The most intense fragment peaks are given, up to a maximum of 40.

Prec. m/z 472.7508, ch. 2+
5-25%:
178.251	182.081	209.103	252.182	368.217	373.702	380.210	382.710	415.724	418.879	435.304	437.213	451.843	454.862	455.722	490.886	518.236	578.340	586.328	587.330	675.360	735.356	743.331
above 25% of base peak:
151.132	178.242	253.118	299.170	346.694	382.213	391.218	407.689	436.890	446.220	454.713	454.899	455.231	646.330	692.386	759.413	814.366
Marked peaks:
| m/z | ion |
|---|---|
| 182.081 | y1 |
| 253.118 | y2 |
| 518.236 | y4 |
| 646.330 | y5 |
| 759.413 | y6 |
| 380.210 | y6^2 |
| 299.170 | b3 |
| 692.386 | b6 |
| 346.694 | b6^2 |
| 382.213 | b7^2 |
| 675.360 | b6-NH3 |
| 373.702 | b7-NH3^2 |
Ranked matches:
1. NALKQHAY: 0.99
Modified residues: none
Bonds covered: 5 of 7
Source protein: Serine/threonine-protein kinase RIO3 (RIOK3, O14730)
Residues: 204-211
Observed mass: 943.487 Da

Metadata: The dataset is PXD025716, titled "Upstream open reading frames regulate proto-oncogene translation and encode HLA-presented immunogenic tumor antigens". Organism(s): Homo sapiens. The sample: material: CD34-enriched hematopoietic progenitor cells from mobilized blood; clinical group: benign (no hematological malignancy); extract: HLA class I peptides (W6/32 immunoaffinity); method: nano-LC-MS/MS, Orbitrap Fusion Lumos, CID, positive. Enzyme: none (no digestion step). Method used for fragmentation: CID.